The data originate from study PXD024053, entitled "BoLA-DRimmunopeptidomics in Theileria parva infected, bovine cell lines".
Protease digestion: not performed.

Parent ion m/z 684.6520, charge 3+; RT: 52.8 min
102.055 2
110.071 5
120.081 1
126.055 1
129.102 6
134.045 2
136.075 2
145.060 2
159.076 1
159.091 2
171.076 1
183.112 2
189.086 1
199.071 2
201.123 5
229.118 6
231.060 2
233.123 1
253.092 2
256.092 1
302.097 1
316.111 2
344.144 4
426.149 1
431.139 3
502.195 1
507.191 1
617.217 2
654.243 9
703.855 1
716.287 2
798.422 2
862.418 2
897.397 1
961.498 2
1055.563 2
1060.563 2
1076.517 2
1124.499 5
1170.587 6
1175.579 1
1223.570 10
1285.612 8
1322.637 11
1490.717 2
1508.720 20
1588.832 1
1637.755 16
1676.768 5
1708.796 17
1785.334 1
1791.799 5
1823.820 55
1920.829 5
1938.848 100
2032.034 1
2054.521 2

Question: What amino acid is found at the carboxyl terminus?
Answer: It is glutamate (E).

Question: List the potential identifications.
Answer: IDDAEWVVARDKPMYDE
Probability correct: 99%

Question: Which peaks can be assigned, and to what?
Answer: 102.055 [E immonium] | 136.075 [Y immonium] | 159.091 [W immonium] | 201.123 [a_2] | 229.118 [b_2] | 231.060 [int. DD] | 302.097 [int. DDA] | 316.111 [int. DAE] | 344.144 [b_3] | 426.149 [y_3] | 431.139 [int. DDAE] | 502.195 [int. DAEW] | 507.191 [int. PMYD] | 654.243 [y_5] | 1124.499 [y_9] | 1223.570 [y_10] | 1322.637 [y_11] | 1490.717 [y_12-H2O] | 1508.720 [y_12] | 1637.755 [y_13] | 1708.796 [y_14] | 1823.820 [y_15] | 1920.829 [y_16-H2O] | 1938.848 [y_16]

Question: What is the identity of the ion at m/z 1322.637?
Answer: The m/z 1322.637 peak is y_11, meaning the last 11 residues (VVARDKPMYDE), charge 1+.

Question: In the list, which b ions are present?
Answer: b2 and b3.